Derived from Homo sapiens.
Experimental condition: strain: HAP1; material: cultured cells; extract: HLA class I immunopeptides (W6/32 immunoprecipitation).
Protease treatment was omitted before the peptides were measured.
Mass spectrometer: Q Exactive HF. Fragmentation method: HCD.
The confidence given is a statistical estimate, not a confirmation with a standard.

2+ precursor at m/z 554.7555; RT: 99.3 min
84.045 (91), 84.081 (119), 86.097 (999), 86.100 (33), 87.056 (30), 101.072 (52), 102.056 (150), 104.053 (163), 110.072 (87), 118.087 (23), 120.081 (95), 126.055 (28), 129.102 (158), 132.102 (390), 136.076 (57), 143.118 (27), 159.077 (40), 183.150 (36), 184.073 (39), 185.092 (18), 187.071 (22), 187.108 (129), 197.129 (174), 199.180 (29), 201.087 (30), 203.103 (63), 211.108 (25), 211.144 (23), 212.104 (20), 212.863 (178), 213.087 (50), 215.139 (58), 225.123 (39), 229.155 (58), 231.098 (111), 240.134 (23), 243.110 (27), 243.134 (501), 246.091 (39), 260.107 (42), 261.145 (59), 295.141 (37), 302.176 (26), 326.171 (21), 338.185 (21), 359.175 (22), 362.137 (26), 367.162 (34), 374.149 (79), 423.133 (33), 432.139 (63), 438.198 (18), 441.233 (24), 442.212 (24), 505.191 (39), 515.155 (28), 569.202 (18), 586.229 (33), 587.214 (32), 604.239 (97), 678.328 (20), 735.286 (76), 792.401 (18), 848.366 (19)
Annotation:
* 86.097 = Imm-L/I
* 243.134 = y2-H2O
* 132.102 = y1
* 104.053 = Imm-M
* 102.056 = Imm-E
* 231.098 = b2
* 604.239 = b5
* 84.045 = Imm-E-H2O
* 374.149 = int. MQN
* 735.286 = b6
* 203.103 = a2
* 261.145 = y2
* 101.072 = Imm-Q
* 213.087 = b2-H2O
* 260.107 = int. MQ
* 246.091 = int. NM
* 505.191 = int. MQNM
* 586.229 = b5-H2O
* 587.214 = b5-NH3
* 87.056 = Imm-N
* 243.110 = int. QN
* 362.137 = b3
* 359.175 = int. NMI
* 848.366 = b7
Best hit: TEMQNMIEL (0.99)
Modified residues: none
Theoretical neutral mass: 1107.4940 Da
Error: +2.2 ppm
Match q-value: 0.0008
Protein's organism: Homo sapiens
Observed mass: 1107.496 Da